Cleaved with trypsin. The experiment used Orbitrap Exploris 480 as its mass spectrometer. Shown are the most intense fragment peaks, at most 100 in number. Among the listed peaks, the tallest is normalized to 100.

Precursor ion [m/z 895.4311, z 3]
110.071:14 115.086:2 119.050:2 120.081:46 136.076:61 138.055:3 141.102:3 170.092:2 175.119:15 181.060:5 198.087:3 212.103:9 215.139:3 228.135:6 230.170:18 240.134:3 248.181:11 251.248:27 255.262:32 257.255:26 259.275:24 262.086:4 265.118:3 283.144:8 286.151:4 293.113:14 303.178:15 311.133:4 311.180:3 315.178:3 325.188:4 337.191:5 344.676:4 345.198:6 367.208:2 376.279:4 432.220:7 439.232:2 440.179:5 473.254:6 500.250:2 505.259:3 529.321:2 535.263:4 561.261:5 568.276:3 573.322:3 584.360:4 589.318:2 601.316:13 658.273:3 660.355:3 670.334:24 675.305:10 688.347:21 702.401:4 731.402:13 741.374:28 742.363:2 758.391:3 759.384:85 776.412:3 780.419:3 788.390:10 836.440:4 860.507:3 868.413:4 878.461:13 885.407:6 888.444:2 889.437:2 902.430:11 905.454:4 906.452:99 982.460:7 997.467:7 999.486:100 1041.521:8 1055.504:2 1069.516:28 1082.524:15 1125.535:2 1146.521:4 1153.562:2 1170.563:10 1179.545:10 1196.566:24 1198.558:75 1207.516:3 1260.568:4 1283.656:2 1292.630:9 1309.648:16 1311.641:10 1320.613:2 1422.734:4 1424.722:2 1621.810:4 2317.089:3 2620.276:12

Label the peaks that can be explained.
175.119 y1 +R; 303.178 y2 +Q; 432.220 y3 +E; 561.261 y4 +E; 675.305 y5 +N; 788.390 y6 +L; 902.430 y7 +N; 999.486 y8 +P; 500.250 y8^2; 1146.521 y9 +M(+15.99); 1260.568 y10 +N; 345.198 b1 +(+229.16)-D; 473.254 b2 +Q; 601.316 b3 +Q; 688.347 b4 +S; 759.384 b5 +A; 906.452 b6 +F; 1069.516 b7 +Y; 1198.558 b8 +E; 1311.641 b9 +I; 1424.722 b10 +L; 286.151 y2-17; 658.273 y5-17; 885.407 y7-17; 982.460 y8-17; 1082.524 y9-64; 1196.566 y10-64; 1309.648 y11-64; 1422.734 y12-64; 670.334 b4-18; 741.374 b5-18; 742.363 b5-17; 888.444 b6-18; 1621.810 b12-64; 573.322 a3; 660.355 a4; 878.461 a6; 1041.521 a7; 1170.563 a8; 1283.656 a9; 889.437 prec-18^3; 212.103 internal PN; 228.135 internal LN; 262.086 internal NM(+15.99); 265.118 internal YE-28; 293.113 internal YE; 325.188 internal PNL; 439.232 internal PNLN; 440.179 internal FYE; 568.276 internal PNLNE; 120.081 Imm-F; 136.076 Imm-Y; 230.170 whole tag

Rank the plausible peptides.
#1 (+229.16)-DQQSAFYEILNM(+15.99)PNLNEEQR (99%)